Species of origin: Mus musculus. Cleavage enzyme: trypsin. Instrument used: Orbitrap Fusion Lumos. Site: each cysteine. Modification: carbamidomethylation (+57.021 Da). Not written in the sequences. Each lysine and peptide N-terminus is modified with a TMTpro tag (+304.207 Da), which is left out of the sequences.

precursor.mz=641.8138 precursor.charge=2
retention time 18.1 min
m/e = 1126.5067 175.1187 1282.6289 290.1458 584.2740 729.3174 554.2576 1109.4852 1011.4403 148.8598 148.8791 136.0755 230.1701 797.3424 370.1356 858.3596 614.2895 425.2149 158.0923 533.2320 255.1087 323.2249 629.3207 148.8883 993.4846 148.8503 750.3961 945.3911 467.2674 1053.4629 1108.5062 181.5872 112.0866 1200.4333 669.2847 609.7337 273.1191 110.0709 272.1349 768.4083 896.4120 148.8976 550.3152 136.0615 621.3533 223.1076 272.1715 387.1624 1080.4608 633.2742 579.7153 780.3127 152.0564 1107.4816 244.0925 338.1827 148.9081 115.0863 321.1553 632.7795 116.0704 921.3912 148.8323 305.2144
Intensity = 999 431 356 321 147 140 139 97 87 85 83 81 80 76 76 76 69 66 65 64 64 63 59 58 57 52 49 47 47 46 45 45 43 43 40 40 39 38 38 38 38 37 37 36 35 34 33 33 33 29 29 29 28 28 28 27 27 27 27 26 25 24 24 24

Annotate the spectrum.
175.12 [y1 +R], 290.15 [y2 +N(+0.98)], 533.23 [y4 +QD], 921.39 [y8], 550.32 [b3 +GTS], 621.35 [b4 +A], 750.40 [b5 +E], 993.48 [b7 +QD], 1108.51 [b8 +N(+0.98)], 158.09 [y1-17], 272.13 [y2-18], 273.12 [y2-17], 387.16 [y3-18], 112.09 [Imm-R-17], 305.21 [intact tag]

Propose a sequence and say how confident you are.
1) GTSAEQDN(+0.98)R, 99%

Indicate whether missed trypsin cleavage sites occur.
No site was missed.